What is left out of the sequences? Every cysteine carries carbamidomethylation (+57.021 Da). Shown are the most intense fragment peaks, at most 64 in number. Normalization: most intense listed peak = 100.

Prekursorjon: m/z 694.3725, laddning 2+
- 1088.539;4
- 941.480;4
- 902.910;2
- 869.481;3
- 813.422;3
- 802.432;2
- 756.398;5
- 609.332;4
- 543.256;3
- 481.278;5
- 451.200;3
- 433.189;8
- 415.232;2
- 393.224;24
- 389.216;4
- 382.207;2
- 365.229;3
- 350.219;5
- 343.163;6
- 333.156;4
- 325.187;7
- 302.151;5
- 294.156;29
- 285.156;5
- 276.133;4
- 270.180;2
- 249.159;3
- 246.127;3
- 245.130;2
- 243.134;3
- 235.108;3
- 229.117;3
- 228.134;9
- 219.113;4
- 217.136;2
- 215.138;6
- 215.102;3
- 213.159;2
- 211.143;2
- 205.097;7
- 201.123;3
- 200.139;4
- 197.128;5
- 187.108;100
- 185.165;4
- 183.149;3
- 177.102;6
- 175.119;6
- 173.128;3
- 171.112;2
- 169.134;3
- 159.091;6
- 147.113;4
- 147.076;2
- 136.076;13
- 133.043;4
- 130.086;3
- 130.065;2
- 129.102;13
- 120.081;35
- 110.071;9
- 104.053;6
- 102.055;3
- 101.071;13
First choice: GFQPVQGVQFIPA
ID confidence: high
Formula: C66H98N16O17; Calculated monoisotopic mass: 1386.7296 Da; Error: +0.6 ppm; Intensity explained: 45%; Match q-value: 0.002; Species: Nematostella vectensis; Residues the ladder does not order: G1-F2, P4-V8, P12-A13
Marked peaks:
101.071 → immonium Q
120.081 → immonium F
177.102 → a2
187.108 → y2
205.097 → b2
285.156 → internal VQG
325.187 → internal QPV
333.156 → b3
382.207 → internal PVQG
389.216 → internal QFI
481.278 → internal PVQGV
609.332 → internal PVQGVQ
813.422 → b8
941.480 → b9
1088.539 → b10

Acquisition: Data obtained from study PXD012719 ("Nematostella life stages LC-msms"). The origin of the sample is Nematostella vectensis. The proteins had been digested by trypsin. MS instrument: Q Exactive. Multiply charged fragments may be listed at their singly charged m/z, since the data were charge-deconvoluted.